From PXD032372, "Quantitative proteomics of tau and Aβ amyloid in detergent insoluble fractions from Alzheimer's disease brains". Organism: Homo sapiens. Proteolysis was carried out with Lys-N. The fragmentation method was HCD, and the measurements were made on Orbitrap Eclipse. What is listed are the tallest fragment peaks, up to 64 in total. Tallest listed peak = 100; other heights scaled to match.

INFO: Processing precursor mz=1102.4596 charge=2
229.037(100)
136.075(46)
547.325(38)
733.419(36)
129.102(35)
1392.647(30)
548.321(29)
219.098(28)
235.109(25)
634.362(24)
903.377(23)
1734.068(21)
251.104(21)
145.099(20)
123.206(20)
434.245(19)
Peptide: KYAALSVDGEDENEGEDYAE (90%)
PTMs: none | Formula: C92H134N22O41 | Monoisotopic mass: 2202.9077 Da | Error: -1.4 ppm | Intensity explained: 52% | From protein: Eukaryotic translation initiation factor 4B (EIF4B, P23588) | Species: Homo sapiens
Explained peaks:
ion	m/z
imm Y	136.075
y2	219.098
internal YA	235.109
b4	434.245
b5	547.325
b6	634.362
b7	733.419
b17-NH3++	903.377
b13	1392.647